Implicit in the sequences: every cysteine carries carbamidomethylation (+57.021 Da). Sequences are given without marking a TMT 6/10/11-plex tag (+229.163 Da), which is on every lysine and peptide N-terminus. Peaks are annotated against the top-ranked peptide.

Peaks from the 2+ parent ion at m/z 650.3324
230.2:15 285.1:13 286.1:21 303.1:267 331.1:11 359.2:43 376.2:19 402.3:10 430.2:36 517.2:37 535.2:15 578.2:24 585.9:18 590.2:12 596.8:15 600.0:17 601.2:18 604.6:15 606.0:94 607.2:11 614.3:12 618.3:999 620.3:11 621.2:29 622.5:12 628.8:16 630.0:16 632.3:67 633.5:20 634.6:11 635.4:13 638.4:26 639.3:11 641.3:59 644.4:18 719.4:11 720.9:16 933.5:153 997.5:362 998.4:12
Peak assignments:
y(2) +QR: 303.1
b(4): 632.3
b(7) +SYD: 997.5
y(2)-NH3: 286.1
b(2)-H2O: 430.2
p-H2O²⁺: 641.3
b(4) M+1: 633.5
b(7) M+1: 998.4
Interpretation: AM(ox)ALSYDQR - 90%
PTMs: oxidation on M2
Elemental formula: C52[13C]4H91N14[15N]O18S
Theoretical neutral mass: 1298.6492 Da
Intensity explained: 33%
Bonds covered: 2 of 8
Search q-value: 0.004
Protein match: Lipopolysaccharide-responsive and beige-like anchor protein (LRBA, P50851)
Protein positions: 2826-2834
Species: Homo sapiens
Precursor neutral mass: 1298.650 Da

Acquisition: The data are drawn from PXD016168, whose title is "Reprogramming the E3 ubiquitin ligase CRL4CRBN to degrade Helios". The sample originates from Homo sapiens. Proteins were digested with trypsin. These are CID spectra acquired on Orbitrap Fusion Lumos. Fragments were measured at unit resolution, so match them within 0.5 m/z.